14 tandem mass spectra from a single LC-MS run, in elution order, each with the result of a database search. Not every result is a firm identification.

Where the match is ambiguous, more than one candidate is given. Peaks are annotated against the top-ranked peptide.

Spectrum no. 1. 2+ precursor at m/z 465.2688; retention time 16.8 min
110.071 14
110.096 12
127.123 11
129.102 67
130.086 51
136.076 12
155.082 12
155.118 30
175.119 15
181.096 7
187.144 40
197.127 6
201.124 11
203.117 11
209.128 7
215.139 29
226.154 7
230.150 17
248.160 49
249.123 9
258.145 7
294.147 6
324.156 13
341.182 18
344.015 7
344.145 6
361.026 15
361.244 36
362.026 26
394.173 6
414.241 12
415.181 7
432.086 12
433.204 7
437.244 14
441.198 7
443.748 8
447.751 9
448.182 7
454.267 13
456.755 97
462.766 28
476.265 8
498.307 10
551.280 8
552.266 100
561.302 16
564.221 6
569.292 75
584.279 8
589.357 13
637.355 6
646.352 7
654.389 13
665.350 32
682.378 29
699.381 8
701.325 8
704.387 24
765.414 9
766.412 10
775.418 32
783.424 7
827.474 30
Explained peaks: 248.16 = y2, 361.24 = y3, 589.36 = y5, 704.39 = y6, 226.15 = b2, 341.18 = b3, 569.29 = b5, 682.38 = b6, 783.42 = b7, 129.10 = y1-H2O, 130.09 = y1-NH3, 230.15 = y2-H2O, 209.13 = b2-NH3, 324.16 = b3-NH3, 551.28 = b5-H2O, 552.27 = b5-NH3, 665.35 = b6-NH3, 765.41 = b7-H2O, 456.76 = p-NH3++, 187.14 = int LT-CO, 197.13 = int LT-H2O, 215.14 = int LT, 344.15 = int DEV, 441.20 = int PDEV
Peptide call: KPDEVLTK
Estimated confidence: 60%
Other contenders: KDPEVLTK (confidence 15%)
Two adjacent residues could be the other way round.
Precursor neutral mass: 928.523 Da

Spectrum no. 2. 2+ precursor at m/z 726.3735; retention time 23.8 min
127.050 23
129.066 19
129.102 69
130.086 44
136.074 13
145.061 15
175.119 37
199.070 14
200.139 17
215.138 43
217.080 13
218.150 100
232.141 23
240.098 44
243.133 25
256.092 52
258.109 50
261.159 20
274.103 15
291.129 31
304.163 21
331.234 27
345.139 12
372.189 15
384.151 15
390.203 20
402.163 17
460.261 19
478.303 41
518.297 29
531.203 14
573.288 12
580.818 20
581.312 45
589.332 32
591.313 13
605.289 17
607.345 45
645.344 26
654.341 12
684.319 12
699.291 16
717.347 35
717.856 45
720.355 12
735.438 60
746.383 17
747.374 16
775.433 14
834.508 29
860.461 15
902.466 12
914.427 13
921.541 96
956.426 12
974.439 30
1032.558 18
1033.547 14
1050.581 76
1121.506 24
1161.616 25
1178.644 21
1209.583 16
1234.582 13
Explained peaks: 218.15 = y2, 331.23 = y3, 478.30 = y4, 607.35 = y5, 735.44 = y6, 834.51 = y7, 921.54 = y8, 1050.58 = y9, 1178.64 = y10, 654.34 = y11++, 145.06 = b2, 274.10 = b3, 402.16 = b4, 531.20 = b5, 974.44 = b9, 1121.51 = b10, 1234.58 = b11, 129.10 = y1-H2O, 130.09 = y1-NH3, 200.14 = y2-H2O, 589.33 = y5-H2O, 1033.55 = y9-NH3, 1161.62 = y10-NH3, 580.82 = y10-H2O++, 581.31 = y10-NH3++, 645.34 = y11-H2O++, 127.05 = b2-H2O, 256.09 = b3-H2O, 384.15 = b4-H2O, 699.29 = b7-H2O, 956.43 = b9-H2O, 717.86 = p-NH3++, 199.07 = int SE-H2O, 217.08 = int SE, 240.10 = int EQ-H2O, 258.11 = int EQ, 261.16 = int FL, 345.14 = int SEQ, 372.19 = int EFL-H2O, 390.20 = int EFL, 518.30 = int KEFL
Peptide call: GSEQESVKEFLAK
Estimated confidence: 99%
Mods: none | Precursor neutral mass: 1450.732 Da

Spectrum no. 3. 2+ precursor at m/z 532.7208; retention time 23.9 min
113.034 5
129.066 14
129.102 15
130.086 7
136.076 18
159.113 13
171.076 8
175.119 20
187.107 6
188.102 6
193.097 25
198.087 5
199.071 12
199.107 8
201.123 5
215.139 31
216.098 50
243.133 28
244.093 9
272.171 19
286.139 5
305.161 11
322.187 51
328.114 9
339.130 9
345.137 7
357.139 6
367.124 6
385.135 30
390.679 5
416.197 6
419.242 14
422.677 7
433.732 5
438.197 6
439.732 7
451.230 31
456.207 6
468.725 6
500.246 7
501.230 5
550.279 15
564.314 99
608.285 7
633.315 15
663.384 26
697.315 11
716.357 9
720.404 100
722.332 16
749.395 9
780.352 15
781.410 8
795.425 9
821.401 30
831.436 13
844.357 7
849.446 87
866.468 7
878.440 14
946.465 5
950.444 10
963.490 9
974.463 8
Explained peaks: 175.12 = y1, 272.17 = y2, 419.24 = y3, 550.28 = y4, 697.32 = y5, 844.36 = y6, 422.68 = y6++, 633.32 = y5-CH4SO, 780.35 = y6-CH4SO, 390.68 = y6-CH4SO++, 193.10 = a2, 136.08 = immonium Y
Peptide call: GYM[+15.9949]M[+15.9949]MFPR
Estimated confidence: 90%
Mods: oxidation on M3 and oxidation on M4 | Precursor neutral mass: 1063.427 Da
Likely interfering peptide: TNEGVIEFR, 2+, precursor 532.77. Ions: 216.10 = b2, 322.19 = y2, 345.14 = b3, 451.23 = y3, 501.23 = b5, 564.31 = y4, 663.38 = y5, 720.40 = y6, 849.45 = y7, 963.49 = y8

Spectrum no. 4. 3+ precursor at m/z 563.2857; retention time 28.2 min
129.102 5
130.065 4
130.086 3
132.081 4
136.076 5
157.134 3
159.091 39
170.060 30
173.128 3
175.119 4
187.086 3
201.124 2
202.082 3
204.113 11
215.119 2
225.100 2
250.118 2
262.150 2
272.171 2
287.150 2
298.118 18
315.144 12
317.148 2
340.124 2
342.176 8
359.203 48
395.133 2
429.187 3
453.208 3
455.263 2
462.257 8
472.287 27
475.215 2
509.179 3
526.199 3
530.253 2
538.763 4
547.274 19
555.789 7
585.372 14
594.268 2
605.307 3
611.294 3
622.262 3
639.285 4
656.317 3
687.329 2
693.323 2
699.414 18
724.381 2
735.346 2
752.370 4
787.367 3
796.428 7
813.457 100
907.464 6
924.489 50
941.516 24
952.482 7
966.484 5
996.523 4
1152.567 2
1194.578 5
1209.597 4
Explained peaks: 175.12 = y1, 272.17 = y2, 530.25 = y4, 693.32 = y5, 1194.58 = y10, 752.37 = y13++, 157.13 = a2, 136.08 = immonium Y
Peptide call: ALATHPGISFYEEPR
Estimated confidence: 90%
Mods: none | Precursor neutral mass: 1686.835 Da

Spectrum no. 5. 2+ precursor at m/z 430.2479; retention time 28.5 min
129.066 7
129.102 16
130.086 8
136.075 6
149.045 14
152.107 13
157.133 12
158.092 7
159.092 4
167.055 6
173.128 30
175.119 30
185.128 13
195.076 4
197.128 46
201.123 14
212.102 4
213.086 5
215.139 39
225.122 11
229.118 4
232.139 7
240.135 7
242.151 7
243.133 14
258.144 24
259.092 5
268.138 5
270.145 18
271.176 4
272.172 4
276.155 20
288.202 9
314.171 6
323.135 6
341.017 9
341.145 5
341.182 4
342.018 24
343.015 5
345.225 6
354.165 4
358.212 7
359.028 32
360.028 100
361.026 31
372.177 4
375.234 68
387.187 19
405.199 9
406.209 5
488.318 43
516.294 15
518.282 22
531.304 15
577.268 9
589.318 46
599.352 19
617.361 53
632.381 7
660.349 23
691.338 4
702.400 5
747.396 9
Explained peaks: 175.12 = y1, 288.20 = y2, 375.23 = y3, 488.32 = y4, 617.36 = y5, 243.13 = b2, 372.18 = b3, 158.09 = y1-NH3, 271.18 = y2-NH3, 358.21 = y3-NH3, 599.35 = y5-H2O, 225.12 = b2-H2O, 354.17 = b3-H2O, 215.14 = a2
Peptide call: ELEISLR
Estimated confidence: 95%
Mods: none | Precursor neutral mass: 858.481 Da

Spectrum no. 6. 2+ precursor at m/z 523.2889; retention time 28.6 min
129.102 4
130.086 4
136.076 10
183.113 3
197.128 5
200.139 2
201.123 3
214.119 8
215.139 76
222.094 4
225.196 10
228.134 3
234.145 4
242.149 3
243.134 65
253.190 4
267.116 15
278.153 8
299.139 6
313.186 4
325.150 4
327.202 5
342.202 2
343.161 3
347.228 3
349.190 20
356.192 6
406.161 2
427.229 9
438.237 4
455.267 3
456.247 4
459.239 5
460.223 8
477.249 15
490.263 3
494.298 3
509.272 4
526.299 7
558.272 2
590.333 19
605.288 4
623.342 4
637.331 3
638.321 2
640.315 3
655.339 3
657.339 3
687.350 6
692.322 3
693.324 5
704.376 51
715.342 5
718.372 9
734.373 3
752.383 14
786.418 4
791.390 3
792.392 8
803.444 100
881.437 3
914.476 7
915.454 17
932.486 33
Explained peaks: 278.15 = y2, 349.19 = y3, 477.25 = y4, 590.33 = y5, 704.38 = y6, 803.44 = y7, 932.49 = y8, 243.13 = b2, 342.20 = b3, 456.25 = b4, 129.10 = y1-H2O, 130.09 = y1-NH3, 459.24 = y4-H2O, 460.22 = y4-NH3, 687.35 = y6-NH3, 786.42 = y7-NH3, 914.48 = y8-H2O, 915.45 = y8-NH3, 438.24 = b4-H2O, 215.14 = a2, 200.14 = int NL-CO, 214.12 = int VN, 228.13 = int NL, 242.15 = int LQ, 313.19 = int LQA, 325.15 = int EVN-H2O, 327.20 = int VNL, 343.16 = int EVN, 356.19 = int NLQ, 427.23 = int NLQA
Peptide call: LEVNLQAMK
Estimated confidence: 99%
Mods: none | Precursor neutral mass: 1044.563 Da
Likely interfering peptide: MYEEFLSK, 2+, precursor 523.75. Ions: 234.15 = y2, 347.23 = y3, 494.30 = y4, 623.34 = y5, 752.38 = y6

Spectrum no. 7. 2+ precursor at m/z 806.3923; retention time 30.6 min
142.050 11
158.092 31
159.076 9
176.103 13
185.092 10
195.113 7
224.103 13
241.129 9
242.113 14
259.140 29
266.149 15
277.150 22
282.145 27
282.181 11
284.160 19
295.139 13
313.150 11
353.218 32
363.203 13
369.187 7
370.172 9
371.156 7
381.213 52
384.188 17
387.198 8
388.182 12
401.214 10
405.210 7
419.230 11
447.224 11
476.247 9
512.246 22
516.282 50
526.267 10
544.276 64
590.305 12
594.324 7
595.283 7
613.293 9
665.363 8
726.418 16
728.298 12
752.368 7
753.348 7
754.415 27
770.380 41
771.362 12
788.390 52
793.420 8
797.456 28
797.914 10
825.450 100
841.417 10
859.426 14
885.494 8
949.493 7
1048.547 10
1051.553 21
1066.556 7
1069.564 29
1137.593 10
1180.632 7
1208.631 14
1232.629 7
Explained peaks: 590.31 = y5, 949.49 = y8, 1048.55 = y9, 158.09 = y1-NH3, 885.49 = y8-CH4SO
Peptide call: SSGTSSGVLM[+15.9949]VGPNFR
Estimated confidence: 60%
Precursor neutral mass: 1610.770 Da

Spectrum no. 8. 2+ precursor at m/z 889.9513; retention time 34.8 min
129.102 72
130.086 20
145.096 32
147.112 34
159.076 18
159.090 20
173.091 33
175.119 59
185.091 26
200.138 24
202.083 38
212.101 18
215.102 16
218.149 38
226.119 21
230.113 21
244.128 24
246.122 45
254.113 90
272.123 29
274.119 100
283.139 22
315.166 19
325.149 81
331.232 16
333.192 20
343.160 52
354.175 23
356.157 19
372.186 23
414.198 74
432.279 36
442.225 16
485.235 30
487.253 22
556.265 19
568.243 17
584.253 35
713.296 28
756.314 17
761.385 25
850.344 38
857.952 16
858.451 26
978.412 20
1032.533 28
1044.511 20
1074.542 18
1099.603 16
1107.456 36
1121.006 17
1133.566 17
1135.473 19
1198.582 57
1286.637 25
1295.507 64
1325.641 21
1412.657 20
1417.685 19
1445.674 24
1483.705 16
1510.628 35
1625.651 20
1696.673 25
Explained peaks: 147.11 = y1, 218.15 = y2, 331.23 = y3, 432.28 = y4, 274.12 = b2, 1135.47 = b9, 568.24 = b9++, 129.10 = y1-H2O, 130.09 = y1-NH3, 200.14 = y2-H2O, 246.12 = a2, 857.95 = p-CH4SO++, 159.09 = immonium W, 858.45 = p-CH4SO++ isotope
Peptide call: SWVDKM[+15.9949]QEDLVTLAK
Estimated confidence: 90%
Mods: oxidation on M6 | Precursor neutral mass: 1777.888 Da

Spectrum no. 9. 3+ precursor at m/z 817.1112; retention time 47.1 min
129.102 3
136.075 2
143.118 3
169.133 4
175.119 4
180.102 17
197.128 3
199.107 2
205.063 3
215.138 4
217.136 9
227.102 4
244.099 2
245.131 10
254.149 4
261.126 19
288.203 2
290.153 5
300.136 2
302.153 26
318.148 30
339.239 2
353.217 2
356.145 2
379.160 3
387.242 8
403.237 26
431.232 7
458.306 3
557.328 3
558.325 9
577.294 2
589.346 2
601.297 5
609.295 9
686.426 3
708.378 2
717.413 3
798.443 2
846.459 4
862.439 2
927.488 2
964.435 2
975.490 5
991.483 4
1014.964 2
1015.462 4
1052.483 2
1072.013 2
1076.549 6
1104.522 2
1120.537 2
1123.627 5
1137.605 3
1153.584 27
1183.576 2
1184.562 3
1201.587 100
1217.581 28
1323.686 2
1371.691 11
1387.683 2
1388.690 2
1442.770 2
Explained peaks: 558.33 = y6, 686.43 = y7, 1442.77 = y15, 129.10 = y1-H2O
Peptide call: [+42.0106]-SRGSHDVLLVESGGDLVKPGGSLK
Estimated confidence: 60%
Precursor neutral mass: 2448.312 Da
Likely interfering peptide: IM[+15.9949]GIPEEEQMGLLR, 2+, precursor 816.41. Ions: 175.12 = y1, 261.13 = b2, 288.20 = y2, 318.15 = b3, 431.23 = b4, 458.31 = y4, 589.35 = y5, 717.41 = y6, 975.49 = y8, 1201.59 = y10, 1371.69 = y12

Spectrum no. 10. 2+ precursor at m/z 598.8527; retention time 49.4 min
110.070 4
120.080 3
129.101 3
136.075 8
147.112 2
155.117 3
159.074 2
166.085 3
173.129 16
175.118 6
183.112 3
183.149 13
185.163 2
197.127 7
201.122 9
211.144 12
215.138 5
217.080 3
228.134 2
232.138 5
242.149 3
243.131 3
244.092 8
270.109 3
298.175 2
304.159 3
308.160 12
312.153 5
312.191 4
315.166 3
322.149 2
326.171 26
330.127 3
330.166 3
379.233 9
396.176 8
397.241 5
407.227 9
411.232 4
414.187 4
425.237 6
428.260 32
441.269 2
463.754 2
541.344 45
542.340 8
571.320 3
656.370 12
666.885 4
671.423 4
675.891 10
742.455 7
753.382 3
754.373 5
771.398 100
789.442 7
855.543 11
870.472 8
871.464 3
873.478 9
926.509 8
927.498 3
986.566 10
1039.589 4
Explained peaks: 175.12 = y1, 232.14 = y2, 428.26 = y4, 541.34 = b5, 656.37 = b6, 411.23 = y4-NH3, 183.11 = b2-NH3
Peptide call: KAVELDLVPGR
Estimated confidence: 98%
Mods: none | Precursor neutral mass: 1195.691 Da

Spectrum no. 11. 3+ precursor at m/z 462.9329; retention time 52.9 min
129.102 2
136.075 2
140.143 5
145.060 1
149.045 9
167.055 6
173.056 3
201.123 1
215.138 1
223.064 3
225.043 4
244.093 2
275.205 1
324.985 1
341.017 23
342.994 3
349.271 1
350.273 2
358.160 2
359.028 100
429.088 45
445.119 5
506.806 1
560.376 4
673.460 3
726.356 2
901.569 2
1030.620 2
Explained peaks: 275.21 = y2, 560.38 = y5, 673.46 = y6, 901.57 = y8, 1030.62 = y9, 173.06 = b2, 244.09 = b3, 129.10 = y1-H2O, 506.81 = y9-H2O++, 145.06 = a2
Peptide call: DGAIEDIITALKK
Estimated confidence: 90%
Mods: none | Precursor neutral mass: 1385.777 Da

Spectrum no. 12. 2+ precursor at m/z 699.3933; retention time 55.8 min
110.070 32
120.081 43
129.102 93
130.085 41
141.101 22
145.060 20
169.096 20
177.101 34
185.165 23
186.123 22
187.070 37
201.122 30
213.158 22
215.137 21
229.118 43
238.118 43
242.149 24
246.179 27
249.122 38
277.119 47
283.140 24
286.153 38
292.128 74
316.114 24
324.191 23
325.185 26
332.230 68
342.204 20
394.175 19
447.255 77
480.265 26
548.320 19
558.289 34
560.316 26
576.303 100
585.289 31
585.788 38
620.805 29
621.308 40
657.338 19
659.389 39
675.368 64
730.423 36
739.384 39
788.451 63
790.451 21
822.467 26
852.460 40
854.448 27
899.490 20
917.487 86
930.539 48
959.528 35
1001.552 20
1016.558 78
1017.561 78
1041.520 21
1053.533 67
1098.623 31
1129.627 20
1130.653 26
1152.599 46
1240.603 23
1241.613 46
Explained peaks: 246.18 = y2, 822.47 = y7, 959.53 = y8, 480.27 = y8++, 576.30 = b5, 739.38 = b6, 852.46 = b7, 1053.53 = b9, 1152.60 = b10, 129.10 = y1-H2O, 130.09 = y1-NH3, 548.32 = a5, 110.07 = immonium H
Peptide call: [-17.0265]-QTLLHYISNVVK
Estimated confidence: 99%
Mods: cyclisation to pyroglutamate on the N-terminus | Precursor neutral mass: 1396.772 Da

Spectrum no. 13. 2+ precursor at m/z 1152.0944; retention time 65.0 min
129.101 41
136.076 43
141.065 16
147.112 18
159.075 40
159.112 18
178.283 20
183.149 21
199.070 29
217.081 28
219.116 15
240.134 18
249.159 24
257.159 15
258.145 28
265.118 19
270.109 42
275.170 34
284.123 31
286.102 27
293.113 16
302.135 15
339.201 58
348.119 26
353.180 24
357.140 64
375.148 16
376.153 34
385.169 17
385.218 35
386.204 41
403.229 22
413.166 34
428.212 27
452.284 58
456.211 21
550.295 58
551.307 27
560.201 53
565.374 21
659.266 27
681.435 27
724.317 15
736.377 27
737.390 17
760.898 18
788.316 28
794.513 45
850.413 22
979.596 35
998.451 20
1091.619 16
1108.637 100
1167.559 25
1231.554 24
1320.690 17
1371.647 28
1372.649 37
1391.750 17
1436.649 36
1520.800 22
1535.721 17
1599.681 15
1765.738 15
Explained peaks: 681.44 = b6, 794.51 = b7, 979.60 = b9, 1108.64 = b10, 1391.75 = b13, 1520.80 = b14, 760.90 = b14++, 1091.62 = b10-NH3, 136.08 = immonium Y
Peptide call: KTPIQILGQEPDAEM[+15.9949]VEYLI
Estimated confidence: 90%
Mods: oxidation on M15 | Precursor neutral mass: 2302.174 Da

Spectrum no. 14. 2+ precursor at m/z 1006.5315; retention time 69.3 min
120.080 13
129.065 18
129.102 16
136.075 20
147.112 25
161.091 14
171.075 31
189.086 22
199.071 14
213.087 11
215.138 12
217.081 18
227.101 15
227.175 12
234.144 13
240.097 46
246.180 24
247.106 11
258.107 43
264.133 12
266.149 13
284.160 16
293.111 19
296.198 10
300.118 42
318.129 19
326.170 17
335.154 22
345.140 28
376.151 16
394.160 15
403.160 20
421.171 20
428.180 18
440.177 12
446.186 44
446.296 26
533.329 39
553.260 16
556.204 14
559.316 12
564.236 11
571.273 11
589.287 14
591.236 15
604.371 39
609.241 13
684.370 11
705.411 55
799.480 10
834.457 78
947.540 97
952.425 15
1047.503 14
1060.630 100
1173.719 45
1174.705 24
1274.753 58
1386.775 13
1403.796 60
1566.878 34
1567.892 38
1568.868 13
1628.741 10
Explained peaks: 147.11 = y1, 246.18 = y2, 446.30 = y4, 533.33 = y5, 604.37 = y6, 705.41 = y7, 834.46 = y8, 947.54 = y9, 1060.63 = y10, 1173.72 = y11, 1274.75 = y12, 1403.80 = y13, 189.09 = b2, 318.13 = b3, 446.19 = b4, 952.43 = b8, 129.10 = y1-H2O, 1386.78 = y13-NH3, 171.08 = b2-H2O, 300.12 = b3-H2O, 428.18 = b4-H2O, 591.24 = b5-H2O, 1047.50 = b9-H2O, 161.09 = a2, 199.07 = int SE-H2O, 215.14 = int TL, 217.08 = int SE, 227.18 = int LL, 240.10 = int EQ-H2O, 258.11 = int EQ, 293.11 = int YE, 345.14 = int SEQ, 376.15 = int YET-H2O, 394.16 = int YET, 403.16 = int EQY-H2O, 421.17 = int EQY, 136.08 = immonium Y
Peptide call: TSEQYETLLIETASSLVK
Estimated confidence: 90%
Mods: none | Precursor neutral mass: 2011.048 Da

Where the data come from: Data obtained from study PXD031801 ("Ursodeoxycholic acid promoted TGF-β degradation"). organism=Mus musculus. Digestion of the proteins employed trypsin. Acquired on Orbitrap Fusion Lumos with HCD.